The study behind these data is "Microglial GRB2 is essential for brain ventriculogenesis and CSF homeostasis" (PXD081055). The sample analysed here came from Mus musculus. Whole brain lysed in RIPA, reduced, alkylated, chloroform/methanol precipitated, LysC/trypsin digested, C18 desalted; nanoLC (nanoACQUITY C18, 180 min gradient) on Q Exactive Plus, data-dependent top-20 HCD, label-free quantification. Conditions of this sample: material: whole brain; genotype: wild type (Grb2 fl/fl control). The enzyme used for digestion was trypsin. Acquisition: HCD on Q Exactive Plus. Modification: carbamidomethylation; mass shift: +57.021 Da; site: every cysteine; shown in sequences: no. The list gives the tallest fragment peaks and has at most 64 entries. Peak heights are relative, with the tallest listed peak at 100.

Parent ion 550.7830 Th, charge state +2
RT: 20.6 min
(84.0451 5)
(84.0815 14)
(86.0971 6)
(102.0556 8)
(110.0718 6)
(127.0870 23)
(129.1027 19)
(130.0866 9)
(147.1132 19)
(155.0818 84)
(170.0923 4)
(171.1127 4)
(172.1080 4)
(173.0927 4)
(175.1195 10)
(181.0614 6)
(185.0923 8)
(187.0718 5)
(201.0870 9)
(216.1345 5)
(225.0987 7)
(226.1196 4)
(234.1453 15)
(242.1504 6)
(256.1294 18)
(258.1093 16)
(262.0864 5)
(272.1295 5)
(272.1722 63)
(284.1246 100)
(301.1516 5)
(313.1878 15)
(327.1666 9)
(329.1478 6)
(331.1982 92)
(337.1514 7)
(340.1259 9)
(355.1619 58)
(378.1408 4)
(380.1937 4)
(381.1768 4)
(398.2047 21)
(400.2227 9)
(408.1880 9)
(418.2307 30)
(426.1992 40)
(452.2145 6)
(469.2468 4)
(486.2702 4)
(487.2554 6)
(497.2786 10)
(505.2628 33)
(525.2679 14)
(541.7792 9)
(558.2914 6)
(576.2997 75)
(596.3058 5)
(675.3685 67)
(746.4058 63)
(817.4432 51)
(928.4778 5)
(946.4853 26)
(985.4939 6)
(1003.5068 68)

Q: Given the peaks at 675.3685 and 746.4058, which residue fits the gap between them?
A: Gap of 71.0373 observed, consistent with residue mass 71.0371 for alanine (A).

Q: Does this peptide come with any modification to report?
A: None.

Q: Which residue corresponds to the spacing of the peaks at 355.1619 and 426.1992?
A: The residue mass of alanine (A) is 71.0371, which matches the gap of 71.0373.

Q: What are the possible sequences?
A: PGEAAVASSPSK (very high)

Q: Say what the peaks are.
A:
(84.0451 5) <Imm-E-18>
(84.0815 14) <Imm-K-17>
(86.0971 6) <?>
(102.0556 8) <Imm-E>
(110.0718 6) <?>
(127.0870 23) <a2>
(129.1027 19) <y1-18>
(130.0866 9) <y1-17>
(147.1132 19) <y1>
(155.0818 84) <b2>
(170.0923 4) <?>
(171.1127 4) <int AV>
(172.1080 4) <?>
(173.0927 4) <int EA-28>
(175.1195 10) <?>
(181.0614 6) <?>
(185.0923 8) <int SP>
(187.0718 5) <int GE>
(201.0870 9) <int EA>
(216.1345 5) <y2-18>
(225.0987 7) <?>
(226.1196 4) <?>
(234.1453 15) <y2>
(242.1504 6) <int AAV>
(256.1294 18) <a3>
(258.1093 16) <int GEA>
(262.0864 5) <?>
(272.1295 5) <?>
(272.1722 63) <?>
(284.1246 100) <b3>
(301.1516 5) <?>
(313.1878 15) <y3-18>
(327.1666 9) <a4>
(329.1478 6) <int GEAA>
(331.1982 92) <y3>
(337.1514 7) <b4-18>
(340.1259 9) <?>
(355.1619 58) <b4>
(378.1408 4) <?>
(380.1937 4) <?>
(381.1768 4) <?>
(398.2047 21) <a5>
(400.2227 9) <y4-18>
(408.1880 9) <b5-18>
(418.2307 30) <y4>
(426.1992 40) <b5>
(452.2145 6) <?>
(469.2468 4) <?>
(486.2702 4) <?>
(487.2554 6) <y5-18>
(497.2786 10) <?>
(505.2628 33) <y5>
(525.2679 14) <b6>
(541.7792 9) <prec-18^2>
(558.2914 6) <y6-18>
(576.2997 75) <y6>
(596.3058 5) <b7>
(675.3685 67) <y7>
(746.4058 63) <y8>
(817.4432 51) <y9>
(928.4778 5) <y10-18>
(946.4853 26) <y10>
(985.4939 6) <y11-18>
(1003.5068 68) <y11>

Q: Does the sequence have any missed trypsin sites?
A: Zero missed sites.

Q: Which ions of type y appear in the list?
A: y1, y2, y3, y4, y5, y6, y7, y8, y9, y10 and y11.

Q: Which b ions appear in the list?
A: b2, b3, b4, b5, b6 and b7.